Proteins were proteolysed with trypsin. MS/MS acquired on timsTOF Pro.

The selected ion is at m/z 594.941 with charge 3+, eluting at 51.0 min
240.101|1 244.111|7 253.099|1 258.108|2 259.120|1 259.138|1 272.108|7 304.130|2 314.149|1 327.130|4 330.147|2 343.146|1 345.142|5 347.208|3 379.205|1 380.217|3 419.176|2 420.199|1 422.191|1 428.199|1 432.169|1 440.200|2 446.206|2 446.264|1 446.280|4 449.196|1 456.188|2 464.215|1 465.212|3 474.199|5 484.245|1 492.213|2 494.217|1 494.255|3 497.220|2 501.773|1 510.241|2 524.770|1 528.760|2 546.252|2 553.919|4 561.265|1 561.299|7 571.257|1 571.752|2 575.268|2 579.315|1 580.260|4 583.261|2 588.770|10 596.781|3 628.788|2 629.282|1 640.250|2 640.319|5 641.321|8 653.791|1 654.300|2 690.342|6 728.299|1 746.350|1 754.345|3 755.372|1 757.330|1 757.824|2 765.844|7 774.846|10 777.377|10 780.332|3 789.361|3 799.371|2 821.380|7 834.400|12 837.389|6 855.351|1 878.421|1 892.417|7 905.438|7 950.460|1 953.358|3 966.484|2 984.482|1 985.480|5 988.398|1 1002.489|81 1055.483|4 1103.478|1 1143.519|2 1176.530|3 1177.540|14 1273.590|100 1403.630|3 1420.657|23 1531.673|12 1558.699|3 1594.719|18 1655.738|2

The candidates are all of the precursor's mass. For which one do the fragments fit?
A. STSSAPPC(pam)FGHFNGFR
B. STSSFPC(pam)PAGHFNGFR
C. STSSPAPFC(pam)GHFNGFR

B, that is, STSSFPC(pam)PAGHFNGFR. Match counts for b and y ions: 7 for A, 12 for B and 7 for C.

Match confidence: 99%
Labelled peaks: 244.111 is internal PC(pam)-CO | 258.108 is b3-H2O | 272.108 is internal PC(pam) | 343.146 is internal C(pam)PA | 345.142 is b4-H2O | 379.205 is y3 | 419.176 is internal FPC(pam) | 492.213 is b5-H2O | 497.220 is internal PC(pam)PAG | 580.260 is y10-NH3^2+ | 588.770 is y10^2+ | 628.788 is y11-NH3^2+ | 640.319 is y5 | 754.345 is y13^2+ | 777.377 is y6 | 834.400 is y7 | 905.438 is y8 | 1002.489 is y9 | 1176.530 is y10 | 1273.590 is y11 | 1403.630 is y12-NH3 | 1420.657 is y12 | 1594.719 is y14